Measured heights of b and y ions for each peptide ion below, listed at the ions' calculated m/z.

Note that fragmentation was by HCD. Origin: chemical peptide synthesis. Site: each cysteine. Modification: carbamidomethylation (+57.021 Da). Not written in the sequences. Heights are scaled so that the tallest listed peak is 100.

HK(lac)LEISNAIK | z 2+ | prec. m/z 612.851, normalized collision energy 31
[147.113, 100] "y1"
[260.197, 71] "y2"
[331.234, 8] "y3"
[338.182, 58] "b2"
[347.200, 9] "b5++"
[390.716, 1] "b6++"
[445.277, 5] "y4"
[447.738, 2] "b7++"
[451.266, 4] "b3"
[483.256, 11] "b8++"
[532.309, 9] "y5"
[544.322, 1] "y9++"
[580.309, 19] "b4"
[645.393, 6] "y6"
[693.393, 7] "b5"
[774.436, 15] "y7"
[780.425, 5] "b6"
[887.520, 37] "y8"
[894.468, 8] "b7"
[965.505, 25] "b8"
[1078.589, 4] "b9"
[1087.636, 10] "y9"

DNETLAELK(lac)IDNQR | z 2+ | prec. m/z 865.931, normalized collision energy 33
[175.119, 11] "y1"
[230.077, 30] "b2"
[303.178, 6] "y2"
[359.120, 18] "b3"
[417.220, 41] "y3"
[460.167, 12] "b4"
[532.247, 31] "y4"
[573.251, 4] "b5"
[644.289, 4] "b6"
[645.331, 35] "y5"
[773.331, 3] "b7"
[845.448, 49] "y6"
[886.415, 2] "b8"
[958.532, 46] "y7"
[1087.574, 60] "y8"
[1158.611, 100] "y9"
[1271.695, 35] "y10"
[1372.743, 18] "y11"
[1501.786, 3] "y12"

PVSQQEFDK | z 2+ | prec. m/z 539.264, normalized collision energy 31
[147.113, 28] "y1"
[197.128, 42] "b2"
[262.140, 15] "y2"
[284.160, 11] "b3"
[409.208, 14] "y3"
[412.219, 4] "b4"
[441.204, 10] "y7++"
[490.738, 1] "y8++"
[538.251, 4] "y4"
[540.278, 100] "b5"
[666.309, 7] "y5"
[669.320, 5] "b6"
[794.368, 6] "y6"
[816.389, 1] "b7"
[881.400, 98] "y7"
[931.416, 2] "b8"
[980.468, 29] "y8"

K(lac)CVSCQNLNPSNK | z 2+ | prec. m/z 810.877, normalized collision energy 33
[147.113, 10] "y1"
[261.156, 16] "y2"
[348.188, 11] "y3"
[418.175, 51] "b6++"
[445.241, 100] "y4"
[559.283, 30] "y5"
[588.760, 2] "b9++"
[672.367, 7] "y6"
[786.410, 8] "y7"
[914.469, 6] "y8"
[949.387, 3] "b7"
[1176.514, 5] "b9"

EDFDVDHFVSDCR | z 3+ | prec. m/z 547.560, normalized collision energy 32
[175.119, 20] "y1"
[245.077, 14] "b2"
[269.108, 2] "y4++"
[335.150, 100] "y2"
[392.176, 2] "y6++"
[450.177, 10] "y3"
[460.706, 37] "y7++"
[503.201, 1] "b8++"
[518.219, 33] "y8++"
[537.209, 57] "y4"
[567.753, 17] "y9++"
[596.251, 1] "b10++"
[625.267, 34] "y10++"
[636.277, 41] "y5"
[698.801, 23] "y11++"
[756.315, 8] "y12++"
[783.345, 53] "y6"
[920.404, 13] "y7"
[1005.395, 1] "b8"
[1035.431, 6] "y8"
[1134.500, 1] "y9"
[1249.527, 1] "y10"

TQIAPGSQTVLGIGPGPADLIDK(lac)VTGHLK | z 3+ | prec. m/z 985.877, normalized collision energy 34
[147.113, 5] "y1"
[230.114, 100] "b2"
[260.197, 3] "y2"
[343.198, 38] "b3"
[397.256, 3] "y3"
[414.235, 11] "b4"
[454.277, 8] "y4"
[511.287, 1] "b5"
[555.325, 13] "y5"
[568.309, 3] "b6"
[654.393, 7] "y6"
[739.914, 5] "y13++"
[768.425, 2] "y14++"
[816.951, 12] "y15++"
[845.462, 16] "y16++"
[854.509, 19] "y7"
[884.447, 3] "b9"
[930.515, 3] "y18++"
[969.536, 18] "y8"
[983.516, 2] "b10"
[1082.620, 12] "y9"
[1153.621, 2] "b12"
[1195.704, 12] "y10"
[1223.171, 1] "y24++"
[1271.697, 8] "y25++"
[1310.731, 7] "y11"
[1381.769, 2] "y12"
[1478.821, 9] "y13"
[1535.843, 6] "y14"
[1632.896, 16] "y15"
[1689.917, 25] "y16"
[1803.001, 3] "y17"
[1860.023, 7] "y18"
[1973.107, 5] "y19"

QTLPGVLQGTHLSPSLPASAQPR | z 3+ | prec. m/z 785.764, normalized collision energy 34
[175.119, 16] "y1"
[230.114, 38] "b2"
[272.172, 8] "y2"
[343.198, 17] "b3"
[363.698, 15] "y7++"
[400.230, 4] "y3"
[471.267, 2] "y4"
[512.283, 3] "y10++"
[558.299, 16] "y5"
[629.337, 11] "y6"
[680.870, 6] "y13++"
[726.389, 96] "y7"
[759.905, 2] "y15++"
[823.934, 6] "y16++"
[839.473, 6] "y8"
[880.476, 15] "y17++"
[894.504, 2] "b9"
[926.505, 10] "y9"
[930.010, 4] "y18++"
[958.521, 14] "y19++"
[978.531, 4] "b20++"
[995.552, 5] "b10"
[1007.047, 97] "y20++"
[1023.558, 100] "y10"
[1063.589, 10] "y21++"
[1110.590, 86] "y11"
[1223.674, 30] "y12"
[1360.733, 16] "y13"
[1461.781, 5] "y14"
[1518.802, 15] "y15"
[1646.861, 6] "y16"

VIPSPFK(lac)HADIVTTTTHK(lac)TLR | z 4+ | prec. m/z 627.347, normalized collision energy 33
[175.119, 24] "y1"
[213.160, 40] "b2"
[288.203, 5] "y2"
[363.716, 24] "y5++"
[389.251, 17] "y3"
[414.240, 15] "y6++"
[464.764, 11] "y7++"
[494.297, 3] "b5"
[515.288, 16] "y8++"
[565.812, 30] "y9++"
[582.806, 9] "b10++"
[589.367, 33] "y4"
[615.346, 19] "y10++"
[622.674, 8] "y15+++"
[671.697, 12] "y16+++"
[671.888, 6] "y11++"
[704.048, 100] "y17+++"
[726.426, 48] "y5"
[729.402, 7] "y12++"
[733.059, 35] "y18+++"
[764.920, 24] "y13++"
[765.409, 38] "y19+++"
[827.473, 40] "y6"
[833.450, 51] "y14++"
[928.521, 34] "y7"
[933.508, 20] "y15++"
[1007.042, 6] "y16++"
[1029.569, 37] "y8"
[1055.568, 20] "y17++"
[1059.565, 14] "b18++"
[1099.084, 6] "y18++"
[1130.616, 68] "y9"
[1164.605, 7] "b10"
[1166.631, 3] "b20++"
[1229.685, 17] "y10"
[1342.769, 8] "y11"
[1457.796, 9] "y12"
[1528.833, 6] "y13"

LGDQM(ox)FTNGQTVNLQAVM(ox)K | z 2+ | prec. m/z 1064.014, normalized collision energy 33
[147.113, 31] "y1"
[171.113, 9] "b2"
[294.148, 39] "y2"
[393.217, 16] "y3"
[464.254, 100] "y4"
[561.234, 14] "b5"
[592.312, 10] "y5"
[819.439, 16] "y7"
[1204.635, 20] "y11"
[1566.794, 100] "y14"

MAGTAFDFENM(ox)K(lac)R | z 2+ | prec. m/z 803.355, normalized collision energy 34
[175.119, 49] "y1"
[203.085, 58] "b2"
[260.106, 37] "b3"
[361.154, 15] "b4"
[375.235, 19] "y2"
[432.191, 9] "b5"
[522.270, 7] "y3"
[587.763, 6] "y8++"
[636.313, 36] "y4"
[694.286, 5] "b7"
[765.356, 34] "y5"
[912.424, 62] "y6"
[1027.451, 100] "y7"
[1174.520, 90] "y8"
[1245.557, 39] "y9"
[1403.626, 20] "y11"

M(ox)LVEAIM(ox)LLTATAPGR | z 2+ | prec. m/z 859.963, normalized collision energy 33
[175.119, 36] "y1"
[232.140, 4] "y2"
[261.127, 91] "b2"
[329.193, 89] "y3"
[360.195, 100] "b3"
[400.230, 32] "y4"
[489.238, 24] "b4"
[501.278, 27] "y5"
[560.275, 16] "b5"
[572.315, 35] "y6"
[673.359, 74] "b6"
[673.363, 74] "y7"
[786.445, 56] "y15++"
[786.447, 56] "y8"
[820.394, 9] "b7"
[899.531, 49] "y9"
[933.478, 9] "b8"
[1046.562, 48] "b9"
[1046.566, 48] "y10"
[1159.650, 25] "y11"
[1230.688, 26] "y12"
[1359.730, 38] "y13"
[1458.798, 14] "y14"

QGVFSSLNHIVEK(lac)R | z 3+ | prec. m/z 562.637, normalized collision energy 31
[175.119, 66] "y1"
[186.087, 38] "b2"
[285.156, 23] "b3"
[302.177, 7] "y4++"
[375.235, 66] "y2"
[427.248, 38] "y6++"
[484.270, 37] "y7++"
[485.741, 2] "b9++"
[504.278, 17] "y3"
[540.812, 11] "y8++"
[542.283, 4] "b10++"
[584.328, 34] "y9++"
[603.346, 89] "y4"
[627.844, 100] "y10++"
[656.338, 8] "b12++"
[701.378, 78] "y11++"
[716.430, 70] "y5"
[750.912, 8] "y12++"
[756.396, 2] "b13++"
[779.423, 15] "y13++"
[833.415, 2] "b8"
[853.489, 38] "y6"
[967.532, 18] "y7"
[970.474, 3] "b9"
[1080.616, 1] "y8"
[1083.558, 1] "b10"
[1167.648, 1] "y9"

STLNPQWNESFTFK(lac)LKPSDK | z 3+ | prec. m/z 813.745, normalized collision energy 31
[147.113, 24] "y1"
[175.090, 1] "y3++"
[189.087, 61] "b2"
[302.171, 13] "b3"
[344.205, 9] "y6++"
[349.172, 9] "y3"
[416.214, 17] "b4"
[444.263, 5] "y7++"
[446.225, 88] "y4"
[513.267, 10] "b5"
[517.798, 6] "y8++"
[568.322, 6] "y9++"
[574.320, 34] "y5"
[641.856, 8] "y10++"
[685.372, 5] "y11++"
[687.404, 16] "y6"
[749.893, 1] "y12++"
[806.914, 15] "y13++"
[827.405, 1] "b7"
[887.520, 9] "y7"
[899.954, 24] "y14++"
[963.983, 17] "y15++"
[1012.510, 100] "y16++"
[1034.588, 8] "y8"
[1069.531, 12] "y17++"
[1126.073, 1] "y18++"
[1135.636, 15] "y9"
[1282.704, 6] "y10"
[1304.591, 1] "b11"
[1369.736, 12] "y11"
[1498.779, 3] "y12"
[1612.822, 10] "y13"
[1798.901, 6] "y14"
[1994.002, 1] "b16"

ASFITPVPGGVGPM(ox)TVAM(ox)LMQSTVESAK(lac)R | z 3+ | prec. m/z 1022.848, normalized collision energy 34
[175.119, 100] "y1"
[306.145, 34] "b3"
[419.229, 24] "b4"
[446.272, 34] "y3"
[520.277, 34] "b5"
[533.304, 44] "y4"
[662.347, 45] "y5"
[716.398, 19] "b7"
[761.415, 23] "y6"
[862.463, 48] "y7"
[949.495, 77] "y8"
[1077.553, 65] "y9"
[1208.594, 81] "y10"
[1321.678, 27] "y11"